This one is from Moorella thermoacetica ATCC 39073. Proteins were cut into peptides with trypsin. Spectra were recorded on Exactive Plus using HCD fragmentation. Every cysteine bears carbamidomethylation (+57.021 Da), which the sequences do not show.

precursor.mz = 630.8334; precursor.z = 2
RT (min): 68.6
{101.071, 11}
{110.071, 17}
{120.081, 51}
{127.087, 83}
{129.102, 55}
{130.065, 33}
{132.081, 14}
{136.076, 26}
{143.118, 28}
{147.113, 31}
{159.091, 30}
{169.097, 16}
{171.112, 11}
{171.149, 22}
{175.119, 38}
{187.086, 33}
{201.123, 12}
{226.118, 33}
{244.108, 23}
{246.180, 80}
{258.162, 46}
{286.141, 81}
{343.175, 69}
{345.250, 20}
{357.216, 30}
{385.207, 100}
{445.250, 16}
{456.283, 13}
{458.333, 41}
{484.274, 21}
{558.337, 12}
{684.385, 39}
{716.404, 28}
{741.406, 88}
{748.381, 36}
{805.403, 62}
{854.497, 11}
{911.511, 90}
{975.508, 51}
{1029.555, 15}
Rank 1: VWGIGPVVM(+15.99)MR
Confidence: tentative
Could also be: VWGIGPVVMM(+15.99)R, speculative
The doubt is over which residue is modified.
What each peak is (first sequence): 159.091 -> imm(W); 175.119 -> y_1; 258.162 -> a_2; 343.175 -> b_3; 684.385 -> y_6-CH4SO; 741.406 -> y_7-CH4SO; 748.381 -> y_6; 805.403 -> y_7; 911.511 -> y_9-CH4SO; 975.508 -> y_9